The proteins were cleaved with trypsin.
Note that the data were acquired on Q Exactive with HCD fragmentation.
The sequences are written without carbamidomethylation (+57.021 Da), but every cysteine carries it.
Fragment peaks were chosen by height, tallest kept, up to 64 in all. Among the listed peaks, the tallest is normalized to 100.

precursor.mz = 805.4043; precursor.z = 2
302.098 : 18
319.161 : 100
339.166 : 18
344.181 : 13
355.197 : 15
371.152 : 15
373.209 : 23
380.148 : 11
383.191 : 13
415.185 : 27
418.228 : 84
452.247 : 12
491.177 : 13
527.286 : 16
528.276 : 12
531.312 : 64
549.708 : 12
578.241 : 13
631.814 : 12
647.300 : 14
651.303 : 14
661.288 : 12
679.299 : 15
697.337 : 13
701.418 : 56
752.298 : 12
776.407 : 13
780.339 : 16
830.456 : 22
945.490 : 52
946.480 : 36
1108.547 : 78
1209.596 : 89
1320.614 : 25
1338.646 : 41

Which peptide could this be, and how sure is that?
GTIETYDEGLIVN[+0.9840]GK 0.95

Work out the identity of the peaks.
internal DEG	302.098
y3	319.161
internal TIE	344.181
b4-H2O	383.191
y4	418.228
y5	531.312
b6-H2O	647.300
y7	701.418
b7	780.339
y8	830.456
y9	945.490
y10	1108.547
y11	1209.596
y12-H2O	1320.614
y12	1338.646